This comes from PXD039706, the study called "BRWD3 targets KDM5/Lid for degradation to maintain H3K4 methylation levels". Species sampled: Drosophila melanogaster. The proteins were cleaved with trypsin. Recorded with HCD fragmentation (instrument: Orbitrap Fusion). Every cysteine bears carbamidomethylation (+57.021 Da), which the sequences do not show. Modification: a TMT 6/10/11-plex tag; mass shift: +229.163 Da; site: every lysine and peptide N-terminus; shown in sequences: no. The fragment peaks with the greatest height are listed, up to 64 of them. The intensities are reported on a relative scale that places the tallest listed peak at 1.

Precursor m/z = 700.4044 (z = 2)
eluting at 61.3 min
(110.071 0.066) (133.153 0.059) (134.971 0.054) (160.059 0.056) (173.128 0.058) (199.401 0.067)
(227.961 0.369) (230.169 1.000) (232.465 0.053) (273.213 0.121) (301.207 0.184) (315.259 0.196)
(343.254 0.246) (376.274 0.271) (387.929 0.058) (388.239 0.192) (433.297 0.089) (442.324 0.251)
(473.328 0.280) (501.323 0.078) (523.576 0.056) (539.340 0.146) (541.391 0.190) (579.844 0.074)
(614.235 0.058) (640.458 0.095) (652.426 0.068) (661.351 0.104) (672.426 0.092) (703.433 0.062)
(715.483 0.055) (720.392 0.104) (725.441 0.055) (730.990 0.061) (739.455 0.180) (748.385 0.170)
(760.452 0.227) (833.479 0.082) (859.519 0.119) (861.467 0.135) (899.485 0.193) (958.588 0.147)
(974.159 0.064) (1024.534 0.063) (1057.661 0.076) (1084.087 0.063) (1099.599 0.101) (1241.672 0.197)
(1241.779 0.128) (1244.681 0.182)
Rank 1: ASICSLYK
Match confidence: very high, 99%
Next best: none close
Modifications: only the fixed ones
Theoretical neutral mass: 1398.7947 Da
Error: -0.3 ppm
Bond coverage: 7 of 7
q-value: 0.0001
Source protein: RNA helicase aquarius (salsa, Q7KSN8)
Residues: 1157-1164
Protein's organism: Drosophila melanogaster
Observed mass: 1398.794 Da
Stretches of unproven order: none
Peaks accounted for:
intact tag	230.17
a1	273.21
b1	301.21
y1	376.27
b2	388.24
a3	473.33
b3	501.32
y2	539.34
y3	652.43
b4	661.35
a5	720.39
y4	739.46
b5	748.39
a6	833.48
b6	861.47
y5	899.49
b7	1024.53
y7	1099.60